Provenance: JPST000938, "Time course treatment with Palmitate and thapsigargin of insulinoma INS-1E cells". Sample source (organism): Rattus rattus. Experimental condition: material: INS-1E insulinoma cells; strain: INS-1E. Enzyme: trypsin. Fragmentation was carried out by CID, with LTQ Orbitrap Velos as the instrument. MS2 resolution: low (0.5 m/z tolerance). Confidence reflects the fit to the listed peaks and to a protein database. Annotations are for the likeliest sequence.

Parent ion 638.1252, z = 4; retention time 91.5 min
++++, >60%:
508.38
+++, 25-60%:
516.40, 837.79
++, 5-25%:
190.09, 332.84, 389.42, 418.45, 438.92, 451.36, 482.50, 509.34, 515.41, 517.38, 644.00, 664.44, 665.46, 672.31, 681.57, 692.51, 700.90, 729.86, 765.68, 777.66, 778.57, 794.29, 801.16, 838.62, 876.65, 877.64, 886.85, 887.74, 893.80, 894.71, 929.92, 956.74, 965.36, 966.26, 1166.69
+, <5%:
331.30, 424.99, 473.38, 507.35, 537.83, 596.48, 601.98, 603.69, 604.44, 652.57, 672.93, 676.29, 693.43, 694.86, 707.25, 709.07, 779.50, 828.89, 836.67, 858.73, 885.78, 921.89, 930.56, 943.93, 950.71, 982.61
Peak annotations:
- y1 +K(+304.21), 451.36
- y2 +G, 508.38
- y4 +AL, 692.51
- y13++, 794.29
- y14++ +S, 837.79
- b3 +(+304.21)-IVM(+15.99), 664.44
- b3++, 332.84
- b4 +L, 777.66
- b4++, 389.42
- b5 +V, 876.65
- b5++, 438.92
- b6++ +S, 482.50
- b9++ +ENP, 652.57
- b10++ +L, 709.07
- b11++ +L, 765.68
- b12++ +A, 801.16
- b15++ +DAA, 929.92
- b16++ +A, 965.36
- y2 isotope, 509.34
- b3 isotope, 665.46
- y4 isotope, 693.43
- b4 isotope, 778.57
- b5 isotope, 877.64
First choice: (+304.21)-IVM(+15.99)LVSENPLLADAAALGK(+304.21)
Assignment confidence: 0.99
Mods: an iTRAQ 8-plex tag on the N-terminus, oxidation on M3 and an iTRAQ 8-plex tag on K19; Elemental formula: C100[13C]14H197N27[15N]2O33S; Calculated mass: 2548.4760 Da; Matched intensity: 60%; Protein: Ankyrin repeat and MYND domain containing 2 (Ankmy2, A0ABK0LW01); Position in protein: 242-260; Neutral mass: 2548.472 Da; Residues the ladder does not order: I1-M3, E7-P9, D13-A15